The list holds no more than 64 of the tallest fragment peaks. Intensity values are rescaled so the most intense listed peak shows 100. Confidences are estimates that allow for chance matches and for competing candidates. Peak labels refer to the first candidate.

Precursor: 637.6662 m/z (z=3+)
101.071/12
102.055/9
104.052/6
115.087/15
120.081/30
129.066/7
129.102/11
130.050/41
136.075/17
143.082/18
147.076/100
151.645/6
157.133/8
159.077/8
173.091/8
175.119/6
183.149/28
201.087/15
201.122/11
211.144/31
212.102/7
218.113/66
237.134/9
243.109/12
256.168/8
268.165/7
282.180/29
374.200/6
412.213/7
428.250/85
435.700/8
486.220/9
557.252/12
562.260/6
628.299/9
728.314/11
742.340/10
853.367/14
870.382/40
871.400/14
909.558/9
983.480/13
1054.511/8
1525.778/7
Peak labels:
m/z 101.071: Q immonium
m/z 115.087: a2
m/z 129.066: y1-H2O
m/z 130.050: y1-NH3
m/z 143.082: b2
m/z 147.076: y1
m/z 159.077: internal AS
m/z 173.091: internal AT
m/z 183.149: internal LP-CO
m/z 201.087: y2-NH3
m/z 211.144: internal LP
m/z 218.113: y2
m/z 243.109: internal NQ
m/z 256.168: b3
m/z 268.165: internal GLP
m/z 282.180: internal PIA
m/z 428.250: y4
m/z 486.220: b5
m/z 557.252: b6
m/z 628.299: b7
m/z 742.340: b8
m/z 853.367: b9-NH3
m/z 870.382: b9
m/z 983.480: b10
m/z 1054.511: b11
Best candidate: AALDDAANQIASATGLPIAQ - 0.99
Elemental formula: C81H135N23O30; Theoretical neutral mass: 1909.9745 Da; Backbone bonds with an ion: 12 of 19; Neutral mass: 1909.977 Da; Order taken from the database: S12-L16, P17-I18

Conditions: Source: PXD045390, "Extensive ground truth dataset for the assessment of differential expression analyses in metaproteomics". Cleaved with trypsin. The spectra come from Orbitrap Exploris 480, and fragmentation was by HCD.